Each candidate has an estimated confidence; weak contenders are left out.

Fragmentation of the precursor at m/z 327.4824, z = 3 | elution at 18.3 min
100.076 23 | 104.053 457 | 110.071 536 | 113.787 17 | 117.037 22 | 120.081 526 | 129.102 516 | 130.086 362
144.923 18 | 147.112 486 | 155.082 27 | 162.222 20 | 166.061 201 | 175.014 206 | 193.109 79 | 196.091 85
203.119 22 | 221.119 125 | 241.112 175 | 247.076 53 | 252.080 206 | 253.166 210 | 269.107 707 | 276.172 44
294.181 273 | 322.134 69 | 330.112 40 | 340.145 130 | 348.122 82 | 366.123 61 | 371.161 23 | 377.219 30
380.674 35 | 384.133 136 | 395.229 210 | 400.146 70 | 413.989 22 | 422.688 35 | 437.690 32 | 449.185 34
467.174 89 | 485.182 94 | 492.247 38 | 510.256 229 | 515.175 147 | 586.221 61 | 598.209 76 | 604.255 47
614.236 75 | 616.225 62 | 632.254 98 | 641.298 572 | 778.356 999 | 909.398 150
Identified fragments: 147.112 y1 | 294.181 y2 | 395.229 y3 | 510.256 y4 | 641.298 y5 | 778.356 y6 | 909.398 y7 | 340.145 b3 | 129.102 y1-H2O | 130.086 y1-NH3 | 276.172 y2-H2O | 377.219 y3-H2O | 492.247 y4-H2O | 380.674 y6-H2O²⁺ | 322.134 b3-H2O | 241.112 int. MH-CO | 247.076 int. MD | 269.107 int. MH | 330.112 int. MDT-H2O | 348.122 int. MDT | 384.133 int. HMD | 400.146 int. MHM | 485.182 int. HMDT | 515.175 int. MHMD | 104.053 immonium M | 110.071 immonium H | 120.081 immonium F
Likeliest peptide: AMHMDTFK - secure
PTMs: none | Monoisotopic mass: 979.4256 Da | Mass error: -0.2 ppm | Intensity explained: 78% | Bonds covered: 7 of 7 | Order not fixed by the main ion series: none

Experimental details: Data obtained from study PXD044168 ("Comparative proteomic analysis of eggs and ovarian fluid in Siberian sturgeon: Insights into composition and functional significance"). The sample was taken from Acipenser baerii. Proteins were subjected to digestion with trypsin. What were the spectra measured on? Orbitrap Exploris 480.